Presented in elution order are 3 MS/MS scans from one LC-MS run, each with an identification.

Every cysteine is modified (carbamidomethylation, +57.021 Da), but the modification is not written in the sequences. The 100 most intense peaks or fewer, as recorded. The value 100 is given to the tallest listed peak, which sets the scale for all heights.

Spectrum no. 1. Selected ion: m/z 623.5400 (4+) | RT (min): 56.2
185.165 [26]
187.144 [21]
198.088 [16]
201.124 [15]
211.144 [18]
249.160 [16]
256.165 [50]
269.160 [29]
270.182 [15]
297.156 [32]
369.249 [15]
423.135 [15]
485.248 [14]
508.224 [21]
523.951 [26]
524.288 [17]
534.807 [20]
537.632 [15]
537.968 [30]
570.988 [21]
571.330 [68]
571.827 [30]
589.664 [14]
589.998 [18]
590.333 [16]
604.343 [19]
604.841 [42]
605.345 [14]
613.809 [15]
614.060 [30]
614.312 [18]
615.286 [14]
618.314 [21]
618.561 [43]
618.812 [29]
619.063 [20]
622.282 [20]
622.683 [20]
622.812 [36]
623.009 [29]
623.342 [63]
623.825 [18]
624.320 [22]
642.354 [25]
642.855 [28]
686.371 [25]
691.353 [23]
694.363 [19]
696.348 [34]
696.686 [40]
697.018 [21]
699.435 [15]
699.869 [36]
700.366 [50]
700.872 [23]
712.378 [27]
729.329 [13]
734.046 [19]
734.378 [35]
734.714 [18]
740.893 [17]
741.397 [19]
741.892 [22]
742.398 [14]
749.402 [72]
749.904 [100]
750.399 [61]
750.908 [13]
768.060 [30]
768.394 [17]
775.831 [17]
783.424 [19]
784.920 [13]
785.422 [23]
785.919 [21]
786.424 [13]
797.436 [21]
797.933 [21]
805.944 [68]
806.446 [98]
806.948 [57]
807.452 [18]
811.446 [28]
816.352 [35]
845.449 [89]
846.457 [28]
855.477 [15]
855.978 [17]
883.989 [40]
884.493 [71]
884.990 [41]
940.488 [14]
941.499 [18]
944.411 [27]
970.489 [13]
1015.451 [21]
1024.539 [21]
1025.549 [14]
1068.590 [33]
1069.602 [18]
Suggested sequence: VGRNPTSVECFDLAQSNSEHSR selected as M+1
Conf.: probable
Protein's organism: Nematostella vectensis
Peak assignments:
615.286: y5
694.363: b7-H2O
712.378: b7
729.329: y6
775.831: y13²⁺
811.446: b8
816.352: y7
940.488: b9
941.499: b9+i
944.411: y8
1015.451: y9

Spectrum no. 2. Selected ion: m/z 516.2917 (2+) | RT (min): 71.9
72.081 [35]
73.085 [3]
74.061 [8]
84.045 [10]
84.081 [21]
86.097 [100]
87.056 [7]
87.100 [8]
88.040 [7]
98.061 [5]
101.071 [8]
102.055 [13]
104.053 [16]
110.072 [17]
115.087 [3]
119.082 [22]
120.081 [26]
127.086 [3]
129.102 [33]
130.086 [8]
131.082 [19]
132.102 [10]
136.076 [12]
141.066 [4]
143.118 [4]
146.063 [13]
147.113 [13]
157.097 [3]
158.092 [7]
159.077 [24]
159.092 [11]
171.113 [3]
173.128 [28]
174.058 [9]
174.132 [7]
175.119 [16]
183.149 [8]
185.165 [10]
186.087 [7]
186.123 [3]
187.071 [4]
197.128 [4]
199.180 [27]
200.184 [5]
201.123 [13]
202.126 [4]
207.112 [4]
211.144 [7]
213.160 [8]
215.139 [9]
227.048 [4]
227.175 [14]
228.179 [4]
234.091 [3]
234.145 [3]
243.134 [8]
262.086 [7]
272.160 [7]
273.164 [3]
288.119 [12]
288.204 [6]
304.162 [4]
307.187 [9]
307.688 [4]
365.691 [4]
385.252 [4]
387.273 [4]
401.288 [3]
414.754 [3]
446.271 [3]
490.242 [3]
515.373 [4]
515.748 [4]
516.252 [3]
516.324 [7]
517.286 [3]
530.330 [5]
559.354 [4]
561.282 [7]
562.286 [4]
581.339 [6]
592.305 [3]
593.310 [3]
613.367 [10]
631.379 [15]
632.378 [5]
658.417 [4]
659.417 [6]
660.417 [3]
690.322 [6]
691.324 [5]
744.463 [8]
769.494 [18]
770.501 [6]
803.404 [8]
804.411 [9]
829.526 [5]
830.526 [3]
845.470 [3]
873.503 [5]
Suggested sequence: SAEITEIIR
Conf.: secure
Protein's organism: Nematostella vectensis
Peak assignments:
74.061: T immonium
84.045: E-H2O immonium
86.097: L/I immonium
87.100: L/I immonium+i
102.055: E immonium
131.082: a2
141.066: b2-H2O
158.092: y1-NH3
159.077: b2
175.119: y1
288.119: b3
288.204: y2
307.187: y5-H2O²⁺
307.688: y5-H2O²⁺+i
401.288: y3
530.330: y4
613.367: y5-H2O
631.379: y5
632.378: y5+i
744.463: y6
873.503: y7

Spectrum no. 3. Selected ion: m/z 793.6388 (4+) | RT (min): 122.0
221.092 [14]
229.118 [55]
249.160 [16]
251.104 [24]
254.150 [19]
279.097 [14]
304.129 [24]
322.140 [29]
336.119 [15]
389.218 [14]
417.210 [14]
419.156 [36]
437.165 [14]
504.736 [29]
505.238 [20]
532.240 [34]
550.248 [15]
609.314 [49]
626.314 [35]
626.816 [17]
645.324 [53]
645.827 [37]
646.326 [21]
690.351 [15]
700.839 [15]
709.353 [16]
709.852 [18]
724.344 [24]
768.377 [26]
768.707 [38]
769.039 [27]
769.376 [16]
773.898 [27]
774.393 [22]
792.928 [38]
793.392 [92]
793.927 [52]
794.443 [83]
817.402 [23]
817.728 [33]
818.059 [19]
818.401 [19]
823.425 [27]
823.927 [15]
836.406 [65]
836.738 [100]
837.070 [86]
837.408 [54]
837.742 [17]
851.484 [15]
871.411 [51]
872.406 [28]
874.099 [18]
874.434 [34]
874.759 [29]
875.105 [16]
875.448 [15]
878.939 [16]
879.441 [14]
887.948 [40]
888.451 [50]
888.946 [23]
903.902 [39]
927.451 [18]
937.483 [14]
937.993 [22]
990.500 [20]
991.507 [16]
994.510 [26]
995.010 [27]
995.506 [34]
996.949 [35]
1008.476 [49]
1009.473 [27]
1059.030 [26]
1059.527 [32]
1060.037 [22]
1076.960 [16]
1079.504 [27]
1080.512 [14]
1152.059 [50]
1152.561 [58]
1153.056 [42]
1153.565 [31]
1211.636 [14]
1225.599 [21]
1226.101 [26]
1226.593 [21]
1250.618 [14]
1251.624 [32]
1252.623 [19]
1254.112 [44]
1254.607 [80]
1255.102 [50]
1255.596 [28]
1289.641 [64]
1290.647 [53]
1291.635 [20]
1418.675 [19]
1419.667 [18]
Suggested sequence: IDYGTIGFGEENVEVKEPIAHFDTWFR selected as M+2
Conf.: secure
Protein's organism: Nematostella vectensis
Peak assignments:
221.092: int. YG
229.118: b2
251.104: int. DY-CO
279.097: int. DY
304.129: int. YGT-H2O
322.140: int. YGT
336.119: int. DYG
437.165: int. DYGT
504.736: y7²⁺
505.238: y7²⁺+i
532.240: b5-H2O
550.248: b5
609.314: y4
645.324: y10²⁺
645.827: y10²⁺+i
646.326: y10²⁺+2i
700.839: y11-H2O²⁺
709.852: y11²⁺
724.344: y5
768.377: y19³⁺
768.707: y19³⁺+i
769.039: y19³⁺+2i
769.376: y19³⁺+3i
773.898: y12²⁺
774.393: y12²⁺+i
817.402: y20³⁺
823.425: y13²⁺
823.927: y13²⁺+i
836.406: y21³⁺
836.738: y21³⁺+i
837.070: y21³⁺+2i
837.408: y21³⁺+3i
871.411: y6
872.406: y6+i
874.099: y22³⁺
874.434: y22³⁺+i
878.939: y14-H2O²⁺
879.441: y14-H2O²⁺+i
887.948: y14²⁺
888.451: y14²⁺+i
888.946: y14²⁺+2i
937.483: y15²⁺
937.993: y15²⁺+i
994.510: y16²⁺
995.010: y16²⁺+i
995.506: y16²⁺+2i
1008.476: y7
1009.473: y7+i
1059.030: y17²⁺
1059.527: y17²⁺+i
1060.037: y17²⁺+2i
1079.504: y8
1080.512: y8+i
1152.059: y19²⁺
1152.561: y19²⁺+i
1153.056: y19²⁺+2i
1153.565: y19²⁺+3i
1225.599: y20²⁺
1226.101: y20²⁺+i
1226.593: y20²⁺+2i
1254.112: y21²⁺
1254.607: y21²⁺+i
1255.102: y21²⁺+2i
1255.596: y21²⁺+3i
1289.641: y10
1290.647: y10+i
1418.675: y11
1419.667: y11+i

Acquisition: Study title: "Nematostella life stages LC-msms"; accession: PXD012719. In terms of species, the sample is from Nematostella vectensis. Proteins were cut into peptides with trypsin. MS instrument: Q Exactive | fragmentation: HCD.